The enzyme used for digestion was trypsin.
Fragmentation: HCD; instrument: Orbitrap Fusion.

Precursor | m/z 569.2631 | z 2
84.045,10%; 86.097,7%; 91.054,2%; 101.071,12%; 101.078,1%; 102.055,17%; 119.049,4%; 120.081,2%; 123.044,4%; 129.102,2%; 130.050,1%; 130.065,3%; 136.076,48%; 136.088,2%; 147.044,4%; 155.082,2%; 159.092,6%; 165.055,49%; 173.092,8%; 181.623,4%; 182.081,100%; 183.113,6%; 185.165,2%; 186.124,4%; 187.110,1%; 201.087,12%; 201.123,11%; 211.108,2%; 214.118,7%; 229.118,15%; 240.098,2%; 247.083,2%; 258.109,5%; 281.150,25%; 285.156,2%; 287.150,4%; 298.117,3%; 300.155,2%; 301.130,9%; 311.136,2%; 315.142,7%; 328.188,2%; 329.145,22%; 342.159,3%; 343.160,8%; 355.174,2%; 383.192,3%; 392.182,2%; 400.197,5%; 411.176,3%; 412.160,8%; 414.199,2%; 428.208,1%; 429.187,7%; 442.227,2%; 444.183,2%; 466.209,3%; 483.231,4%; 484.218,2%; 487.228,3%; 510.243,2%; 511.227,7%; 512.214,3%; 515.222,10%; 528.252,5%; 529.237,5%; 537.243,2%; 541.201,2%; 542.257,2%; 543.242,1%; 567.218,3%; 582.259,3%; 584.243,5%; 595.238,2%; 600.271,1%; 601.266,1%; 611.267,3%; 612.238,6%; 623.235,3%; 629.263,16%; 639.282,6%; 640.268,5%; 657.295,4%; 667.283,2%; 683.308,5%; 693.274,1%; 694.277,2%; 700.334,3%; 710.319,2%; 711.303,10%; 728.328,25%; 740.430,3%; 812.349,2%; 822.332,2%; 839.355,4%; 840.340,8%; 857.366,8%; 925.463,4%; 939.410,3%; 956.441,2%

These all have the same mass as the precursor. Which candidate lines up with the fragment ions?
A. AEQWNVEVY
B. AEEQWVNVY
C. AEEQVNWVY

Option A, AEQWNVEVY. Per candidate, the matched b and y ions number 9 for A, 5 for B and 5 for C.

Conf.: 0.99
Labelled peaks: {"84.045": "immonium E-H2O", "101.071": "immonium Q", "102.055": "immonium E", "136.076": "immonium Y", "159.092": "immonium W", "173.092": "a2", "182.081": "y1", "186.124": "internal-NV-CO", "201.087": "b2", "201.123": "internal-VE-CO", "211.108": "internal-VE-H2O", "214.118": "internal-NV", "229.118": "internal-VE", "240.098": "internal-EQ-H2O", "258.109": "internal-EQ", "281.150": "y2", "287.150": "internal-QW-CO", "301.130": "internal-WN", "311.136": "b3-H2O", "315.142": "internal-QW", "328.188": "internal-VEV", "329.145": "b3", "343.160": "internal-NVE", "392.182": "y3-H2O", "400.197": "internal-WNV", "429.187": "internal-QWN", "442.227": "internal-NVEV", "444.183": "internal-EQW", "487.228": "a4", "515.222": "b4", "528.252": "internal-QWNV", "529.237": "internal-WNVE", "601.266": "a5", "611.267": "b5-H2O", "612.238": "b5-NH3", "629.263": "b5", "700.334": "a6", "710.319": "b6-H2O", "711.303": "b6-NH3", "728.328": "b6", "839.355": "b7-H2O", "840.340": "b7-NH3", "857.366": "b7", "939.410": "b8-NH3", "956.441": "b8"}